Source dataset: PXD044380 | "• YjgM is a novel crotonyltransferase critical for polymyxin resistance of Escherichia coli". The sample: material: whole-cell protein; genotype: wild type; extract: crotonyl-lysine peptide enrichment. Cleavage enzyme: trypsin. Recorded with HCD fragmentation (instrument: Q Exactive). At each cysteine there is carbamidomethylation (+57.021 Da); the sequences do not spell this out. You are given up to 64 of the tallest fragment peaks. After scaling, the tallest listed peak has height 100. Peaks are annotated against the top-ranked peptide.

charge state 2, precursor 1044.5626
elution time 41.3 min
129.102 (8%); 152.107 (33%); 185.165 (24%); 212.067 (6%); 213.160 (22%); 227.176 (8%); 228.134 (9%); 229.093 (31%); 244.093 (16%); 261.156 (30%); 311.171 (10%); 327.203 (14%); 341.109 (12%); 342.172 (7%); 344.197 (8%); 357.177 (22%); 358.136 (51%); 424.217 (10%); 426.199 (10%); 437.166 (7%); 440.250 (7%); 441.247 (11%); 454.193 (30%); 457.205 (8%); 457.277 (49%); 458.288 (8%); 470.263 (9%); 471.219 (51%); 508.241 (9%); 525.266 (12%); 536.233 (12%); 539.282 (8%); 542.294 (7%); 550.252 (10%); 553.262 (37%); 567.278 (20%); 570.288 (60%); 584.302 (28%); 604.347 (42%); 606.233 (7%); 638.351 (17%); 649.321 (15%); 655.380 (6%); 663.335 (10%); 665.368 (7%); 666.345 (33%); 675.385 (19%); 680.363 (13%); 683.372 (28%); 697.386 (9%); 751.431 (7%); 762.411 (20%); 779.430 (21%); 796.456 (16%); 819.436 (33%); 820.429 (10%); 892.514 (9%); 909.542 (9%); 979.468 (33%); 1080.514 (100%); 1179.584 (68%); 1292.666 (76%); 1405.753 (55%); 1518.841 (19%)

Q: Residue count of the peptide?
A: It contains 18 residues.

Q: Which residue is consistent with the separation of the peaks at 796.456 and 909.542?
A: The match is leucine or isoleucine (L/I): gap 113.086, residue mass 113.084.

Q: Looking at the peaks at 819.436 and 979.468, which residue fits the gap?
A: gap=160.032; residue=cysteine (C) with carbamidomethylation; residue mass=160.031

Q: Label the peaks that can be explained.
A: 129.102: y1-H2O, 185.165: a2, 213.160: b2, 227.176: internal-II, 228.134: internal-LN, 229.093: internal-NN, 244.093: internal-NE, 261.156: y2, 311.171: internal-K[Crotonyl]N, 327.203: b3, 344.197: internal-FK[Crotonyl], 357.177: internal-NEI, 358.136: internal-NNE, 424.217: b4-NH3, 440.250: y3-NH3, 441.247: b4, 457.277: y3, 470.263: internal-NEII, 471.219: internal-LNNE, 542.294: a5, 553.262: b5-NH3, 570.288: b5, 604.347: y4, 655.380: a6, 665.368: b6-H2O, 666.345: b6-NH3, 675.385: y5, 683.372: b6, 762.411: y6, 779.430: b7-NH3, 796.456: b7, 819.436: y7, 892.514: b8-NH3, 909.542: b8, 979.468: y8, 1080.514: y9, 1179.584: y10, 1292.666: y11, 1405.753: y12, 1518.841: y13

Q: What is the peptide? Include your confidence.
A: VLNNEIILVTCGSAFK[Crotonyl]NK
ID confidence: 0.99

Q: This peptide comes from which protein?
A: Elongation factor G (fusA, P0A6N0), residues 256 to 273.

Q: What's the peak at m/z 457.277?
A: What appears at m/z 457.277 is y3, namely the last 3 residues (KNK), charge 1+.